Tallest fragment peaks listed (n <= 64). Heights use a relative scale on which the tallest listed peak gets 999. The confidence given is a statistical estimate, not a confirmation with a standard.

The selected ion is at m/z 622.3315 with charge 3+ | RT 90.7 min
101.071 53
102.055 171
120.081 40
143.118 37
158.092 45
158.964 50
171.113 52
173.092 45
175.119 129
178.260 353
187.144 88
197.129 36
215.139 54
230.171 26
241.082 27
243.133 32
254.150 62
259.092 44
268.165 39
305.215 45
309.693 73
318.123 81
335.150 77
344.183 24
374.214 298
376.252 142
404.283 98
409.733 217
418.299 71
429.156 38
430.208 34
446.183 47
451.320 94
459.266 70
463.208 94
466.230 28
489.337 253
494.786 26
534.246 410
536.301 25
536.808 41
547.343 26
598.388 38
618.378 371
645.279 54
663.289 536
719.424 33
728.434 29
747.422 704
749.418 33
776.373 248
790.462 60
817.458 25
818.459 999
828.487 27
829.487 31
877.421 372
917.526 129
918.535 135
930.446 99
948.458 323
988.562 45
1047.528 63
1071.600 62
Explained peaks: 175.119 [y1 +R], 335.150 [y2 +C[Carbamidomethyl]], 463.208 [y3 +Q], 534.246 [y4 +A], 663.289 [y5 +E], 776.373 [y6 +L], 877.421 [y7 +T], 948.458 [y8 +A], 1047.528 [y9 +V], 376.252 [b1 +[TMTpro]-A], 489.337 [b2 +L], 618.378 [b3 +E], 747.422 [b4 +E], 818.459 [b5 +A], 917.526 [b6 +V], 988.562 [b7 +A], 158.092 [y1-NH3], 318.123 [y2-NH3], 446.183 [y3-NH3], 645.279 [y5-H2O], 430.208 [y7-H2O++], 930.446 [y8-H2O], 1071.600 [b8-H2O], 719.424 [a4], 790.462 [a5], 143.118 [int(AV-CO)], 171.113 [int(AV)], 173.092 [int(AT)], 187.144 [int(TL-CO)], 197.129 [int(TL-H2O)], 215.139 [int(TL)], 241.082 [int(EE-H2O)], 243.133 [int(LE)], 259.092 [int(EE)], 344.183 [int(TLE)], 101.071 [immonium Q], 102.055 [immonium E], 305.215 [intact tag], 918.535 [b6 isotope]
Putative peptide: [TMTpro]-ALEEAVATLEAQC[Carbamidomethyl]R
Match confidence: almost certain, 99%
Theoretical neutral mass: 1863.9685 Da
Share of listed intensity explained: 77%
Backbone bonds with an ion: 13 of 13
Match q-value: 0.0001
Residues whose order the peaks leave open: none

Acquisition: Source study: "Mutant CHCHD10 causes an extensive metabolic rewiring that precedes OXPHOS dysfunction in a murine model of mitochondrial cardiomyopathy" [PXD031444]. Derived from Mus musculus. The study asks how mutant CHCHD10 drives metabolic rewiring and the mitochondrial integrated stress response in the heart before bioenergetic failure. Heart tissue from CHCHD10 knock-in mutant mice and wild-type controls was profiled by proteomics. Proteins were subjected to digestion with trypsin. Acquisition details: instrument Orbitrap Fusion Lumos, fragmentation HCD.